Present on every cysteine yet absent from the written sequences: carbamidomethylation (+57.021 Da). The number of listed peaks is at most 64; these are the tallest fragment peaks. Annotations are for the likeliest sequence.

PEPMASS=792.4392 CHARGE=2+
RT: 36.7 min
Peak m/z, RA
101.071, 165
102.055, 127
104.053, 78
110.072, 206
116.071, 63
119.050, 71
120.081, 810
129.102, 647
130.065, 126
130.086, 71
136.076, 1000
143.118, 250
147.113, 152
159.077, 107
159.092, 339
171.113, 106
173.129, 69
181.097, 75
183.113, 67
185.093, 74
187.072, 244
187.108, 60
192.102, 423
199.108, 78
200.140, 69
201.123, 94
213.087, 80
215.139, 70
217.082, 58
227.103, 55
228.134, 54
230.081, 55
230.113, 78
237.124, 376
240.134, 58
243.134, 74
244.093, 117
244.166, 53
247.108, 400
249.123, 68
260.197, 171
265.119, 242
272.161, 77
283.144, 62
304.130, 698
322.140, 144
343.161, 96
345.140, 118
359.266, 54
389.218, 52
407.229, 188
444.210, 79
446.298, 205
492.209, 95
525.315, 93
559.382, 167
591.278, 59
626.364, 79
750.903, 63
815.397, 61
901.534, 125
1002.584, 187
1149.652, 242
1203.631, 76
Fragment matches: immonium Y (136.076), immonium F (120.081), b3-H2O (304.130), y1-H2O (129.102), b2-H2O (247.108), a2 (237.124), internal GI-CO (143.118), y10 (1149.652), b2 (265.119), y4 (446.298), y9 (1002.584), y2 (260.197), y5 (559.382), immonium Q (101.071), y1 (147.113), b3 (322.140), y8 (901.534), internal TDQ (345.140), internal DQ (244.093), internal TG (159.077), internal GI (171.113), internal DQV (343.161), internal FTDQ (492.209), internal LS (201.123), internal TDQV (444.210), internal TGI (272.161), y1-NH3 (130.086), internal QV-CO (200.140), internal LS-CO (173.129), internal FT (249.123), internal LS-H2O (183.113), internal SV (187.108), internal TD (217.082), internal QV (228.134), y3 (359.266)
What it could be:
1. YTGIFTDQVLSVLK, 99%
Mods: none; Chemical formula: C74H118N16O22; Species: Homo sapiens; Observed mass: 1582.864 Da; Order taken from the database: Y1-T2, D7-V9

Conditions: The origin of the sample is Homo sapiens. Experimental condition: strain: EBV-transformed B-lymphoblastoid cell line; material: cells; medium: RPMI with 10% fetal calf serum; extract: HLA-DQ bound peptides, anti-DQ affinity purification and acid elution; method: nano-LC C18, Q Exactive data-dependent acquisition, positive mode. The fragmentation method was HCD.